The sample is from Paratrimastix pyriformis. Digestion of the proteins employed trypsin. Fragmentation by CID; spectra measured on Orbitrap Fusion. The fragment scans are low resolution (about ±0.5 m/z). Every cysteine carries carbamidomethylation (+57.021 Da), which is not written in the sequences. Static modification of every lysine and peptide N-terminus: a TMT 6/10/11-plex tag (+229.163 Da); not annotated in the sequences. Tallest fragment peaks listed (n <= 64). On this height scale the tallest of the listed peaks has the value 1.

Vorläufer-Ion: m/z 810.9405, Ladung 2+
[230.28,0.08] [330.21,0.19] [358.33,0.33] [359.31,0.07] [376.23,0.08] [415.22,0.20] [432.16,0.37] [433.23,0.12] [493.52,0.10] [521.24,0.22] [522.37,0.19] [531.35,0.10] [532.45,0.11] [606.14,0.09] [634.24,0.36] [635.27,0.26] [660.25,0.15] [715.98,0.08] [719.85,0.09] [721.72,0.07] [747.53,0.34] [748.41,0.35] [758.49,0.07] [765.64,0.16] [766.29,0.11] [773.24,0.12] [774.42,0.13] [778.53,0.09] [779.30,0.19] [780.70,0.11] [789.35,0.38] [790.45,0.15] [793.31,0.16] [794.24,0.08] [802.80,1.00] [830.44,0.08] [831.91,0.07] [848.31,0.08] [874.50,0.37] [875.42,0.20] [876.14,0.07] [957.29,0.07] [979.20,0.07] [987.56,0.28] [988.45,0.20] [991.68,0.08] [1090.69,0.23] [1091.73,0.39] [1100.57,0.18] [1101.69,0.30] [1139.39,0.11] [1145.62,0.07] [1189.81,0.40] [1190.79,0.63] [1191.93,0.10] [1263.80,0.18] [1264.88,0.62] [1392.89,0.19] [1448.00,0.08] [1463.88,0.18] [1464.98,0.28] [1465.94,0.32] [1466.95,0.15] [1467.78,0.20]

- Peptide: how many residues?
  The peptide has 11 residues.

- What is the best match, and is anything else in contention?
  QYLITNQVPCR 99%

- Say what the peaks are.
  a1 or y5^2 = 330.21, b1 = 358.33, b1 M+1 = 359.31, y3-NH3 = 415.22, y3 = 432.16, y3 M+1 = 433.23, b2 = 521.24, y4 = 531.35, b3 = 634.24, b4 = 747.53, prec-NH3^2 = 802.80, y7 = 874.50, y7 M+1 = 875.42, y8 = 987.56, y8 M+1 = 988.45, b7 = 1090.69, y9 = 1100.57, b8 = 1189.81, y10 = 1263.80

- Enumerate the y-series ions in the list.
  y3, y4, y7, y8, y9 and y10.

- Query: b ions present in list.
  b1, b2, b3, b4, b7 and b8.